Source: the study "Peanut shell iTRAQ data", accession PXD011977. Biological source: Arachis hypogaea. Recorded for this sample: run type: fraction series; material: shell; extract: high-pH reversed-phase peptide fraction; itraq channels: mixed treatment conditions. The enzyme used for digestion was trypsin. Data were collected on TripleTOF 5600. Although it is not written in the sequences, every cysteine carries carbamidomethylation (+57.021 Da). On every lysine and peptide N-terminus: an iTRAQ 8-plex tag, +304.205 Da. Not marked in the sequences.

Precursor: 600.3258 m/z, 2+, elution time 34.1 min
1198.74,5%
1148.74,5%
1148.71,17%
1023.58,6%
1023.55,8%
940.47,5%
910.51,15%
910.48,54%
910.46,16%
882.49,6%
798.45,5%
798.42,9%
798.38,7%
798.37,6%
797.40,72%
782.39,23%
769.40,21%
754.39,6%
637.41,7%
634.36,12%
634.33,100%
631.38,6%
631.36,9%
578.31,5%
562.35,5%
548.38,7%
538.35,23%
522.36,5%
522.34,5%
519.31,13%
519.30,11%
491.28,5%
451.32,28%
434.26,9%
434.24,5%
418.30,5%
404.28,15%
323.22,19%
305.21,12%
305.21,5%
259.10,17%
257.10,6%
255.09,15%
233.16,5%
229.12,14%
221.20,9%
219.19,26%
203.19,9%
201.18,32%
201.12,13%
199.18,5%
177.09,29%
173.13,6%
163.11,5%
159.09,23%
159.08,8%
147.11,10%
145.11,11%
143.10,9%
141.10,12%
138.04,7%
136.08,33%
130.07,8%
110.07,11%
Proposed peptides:
  VDDYLLSA - 98%
Mods: only the fixed ones; Error: -1.5 ppm; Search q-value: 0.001; Residues the ladder does not order: S7-A8
Fragment annotation: 634.33 is b3, 797.40 is b4, 910.48 is b5, 136.08 is imm. Y, 177.09 is y2, 404.28 is b1, 519.31 is b2, 305.21 is cleaved tag, 159.08 is y2-H2O, 1023.58 is b6, 882.49 is a5